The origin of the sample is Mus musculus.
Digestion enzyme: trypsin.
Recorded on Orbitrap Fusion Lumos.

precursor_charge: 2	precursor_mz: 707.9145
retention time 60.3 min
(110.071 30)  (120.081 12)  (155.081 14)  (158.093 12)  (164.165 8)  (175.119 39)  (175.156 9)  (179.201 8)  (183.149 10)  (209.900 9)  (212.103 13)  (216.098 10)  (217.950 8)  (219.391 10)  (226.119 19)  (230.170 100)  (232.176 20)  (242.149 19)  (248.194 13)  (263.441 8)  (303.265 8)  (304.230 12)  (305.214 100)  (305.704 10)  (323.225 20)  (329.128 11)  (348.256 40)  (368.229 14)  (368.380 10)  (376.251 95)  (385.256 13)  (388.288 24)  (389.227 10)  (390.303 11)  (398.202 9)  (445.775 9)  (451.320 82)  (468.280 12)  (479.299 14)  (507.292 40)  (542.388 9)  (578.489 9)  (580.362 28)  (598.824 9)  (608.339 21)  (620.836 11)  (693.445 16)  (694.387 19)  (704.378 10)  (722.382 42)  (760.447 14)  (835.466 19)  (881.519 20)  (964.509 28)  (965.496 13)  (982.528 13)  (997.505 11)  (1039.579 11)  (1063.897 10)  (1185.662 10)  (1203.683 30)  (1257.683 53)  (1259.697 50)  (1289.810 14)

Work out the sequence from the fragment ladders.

Taking the precursor at m/z 707.9145 with its charge of 2+, we get a neutral mass of 1413.814 Da.

y series, C-terminal residue first, counted from water plus a proton (19.018):
y1 451.320: +432.302 = K(+304.21)
y2 580.362: +129.042 = E
y3 693.445: +113.083 = L/I
y(n) 1039.579: +346.134 = unidentified residues
The last y ion falls 375.24 short of MH+, which corresponds to A with the terminal +304.21

The b-ion series, read from the N-terminus, with a start of 1.007 (one proton):
b1 376.251: +375.244 = A with the terminal +304.21
b2 507.292: +131.041 = M
b3 608.339: +101.047 = T
b4 722.382: +114.043 = N
b5 835.466: +113.084 = L/I
b6 964.509: +129.043 = E
Step from the final b ion to the whole peptide (MH+ - H2O): 432.30 = K(+304.21)

Assigned peptide (tmtpro)-AMTNLEK(tmtpro), theoretical mass 1413.815 Da. Caveat: nothing in these steps tells L from I.

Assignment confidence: 99%
Labelled peaks: cleaved tag = 305.214, a1 = 348.256, b1 = 376.251, y1 = 451.320, a2 = 479.299, b2 = 507.292, y2 = 580.362, b3 = 608.339, y3 = 693.445, a4 = 694.387, b4-H2O = 704.378, b4 = 722.382, b5 = 835.466, b6 = 964.509, y6 = 1039.579